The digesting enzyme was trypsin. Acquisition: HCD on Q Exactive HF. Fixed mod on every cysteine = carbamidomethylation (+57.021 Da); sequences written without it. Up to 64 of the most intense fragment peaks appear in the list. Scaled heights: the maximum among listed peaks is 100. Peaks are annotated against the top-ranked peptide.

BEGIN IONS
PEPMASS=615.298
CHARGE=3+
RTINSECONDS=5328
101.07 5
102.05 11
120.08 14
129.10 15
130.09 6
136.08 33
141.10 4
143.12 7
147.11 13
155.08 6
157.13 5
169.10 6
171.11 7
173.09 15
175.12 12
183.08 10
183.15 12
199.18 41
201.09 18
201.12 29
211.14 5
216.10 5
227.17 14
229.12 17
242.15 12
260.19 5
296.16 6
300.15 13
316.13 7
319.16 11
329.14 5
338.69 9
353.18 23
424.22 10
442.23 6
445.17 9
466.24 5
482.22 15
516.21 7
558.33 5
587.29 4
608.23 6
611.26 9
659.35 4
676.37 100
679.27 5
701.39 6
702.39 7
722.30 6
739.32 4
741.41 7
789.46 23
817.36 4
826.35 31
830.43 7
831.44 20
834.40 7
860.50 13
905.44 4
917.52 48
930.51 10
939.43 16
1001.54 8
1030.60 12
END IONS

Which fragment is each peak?
y1 +K 147.11
y3 +GD 319.16
y4 +Y 482.22
y5 +E 611.26
y6 +Q 739.32
y7 +S 826.35
y8 +L 939.43
b2 +LI 227.17
b5 +YPA 558.33
b7 +M[Oxidation]E 834.40
b8 +A 905.44
y1-H2O 129.10
y1-NH3 130.09
y6-NH3 722.30
a2 199.18
internal PAM[Oxidation] 316.13
internal PAM[Oxidation]E 445.17
internal PAM[Oxidation]EA 516.21
immonium Q 101.07
immonium E 102.05
immonium Y 136.08

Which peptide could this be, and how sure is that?
LIYPAM[Oxidation]EALSQEYGDK
ID confidence: 99%
Probably mixed in: EALGALPLYQR, charge 2, m/z 615.85; its peaks: y1 175.12, b2 201.09, b5 442.23, y3 466.24, y5 676.37, y6 789.46, y7 860.50, y8 917.52, y9 1030.60